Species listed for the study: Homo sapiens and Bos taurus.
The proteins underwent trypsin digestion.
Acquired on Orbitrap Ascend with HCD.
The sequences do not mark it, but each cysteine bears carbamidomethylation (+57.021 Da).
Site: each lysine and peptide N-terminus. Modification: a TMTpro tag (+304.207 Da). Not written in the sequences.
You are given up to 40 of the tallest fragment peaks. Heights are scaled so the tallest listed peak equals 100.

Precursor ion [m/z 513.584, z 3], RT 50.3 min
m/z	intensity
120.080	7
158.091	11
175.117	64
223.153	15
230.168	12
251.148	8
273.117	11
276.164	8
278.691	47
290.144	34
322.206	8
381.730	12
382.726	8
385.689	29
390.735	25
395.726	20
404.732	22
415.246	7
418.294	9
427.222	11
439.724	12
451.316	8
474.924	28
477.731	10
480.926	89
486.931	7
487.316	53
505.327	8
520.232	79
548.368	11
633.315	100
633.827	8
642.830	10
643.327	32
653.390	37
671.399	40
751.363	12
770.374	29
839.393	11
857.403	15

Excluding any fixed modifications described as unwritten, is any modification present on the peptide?
Yes. What should be reported: phosphorylation on S2.

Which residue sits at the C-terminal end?
Arginine [R].

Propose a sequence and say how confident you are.
LS[Phospho]PSHLTEDR
Match probability: 99%
Close rivals: none close

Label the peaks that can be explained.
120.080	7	?
158.091	11	y1-NH3
175.117	64	y1
223.153	15	HL-CO internal
230.168	12	?
251.148	8	HL internal
273.117	11	y2-NH3
276.164	8	?
278.691	47	?
290.144	34	y2
322.206	8	?
381.730	12	?
382.726	8	?
385.689	29	y6(2+)
390.735	25	?
395.726	20	?
404.732	22	b5-H3PO4(2+)
415.246	7	?
418.294	9	b1
427.222	11	?
439.724	12	?
451.316	8	?
474.924	28	?
477.731	10	y8(2+)
480.926	89	parent-H3PO4(3+)
486.931	7	?
487.316	53	b2-H3PO4
505.327	8	?
520.232	79	y4
548.368	11	?
633.315	100	y5
633.827	8	b9-H3PO4(2+)
642.830	10	?
643.327	32	?
653.390	37	?
671.399	40	b4-H3PO4
751.363	12	b4-H2O
770.374	29	y6
839.393	11	y7-H2O
857.403	15	y7

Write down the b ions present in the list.
b1.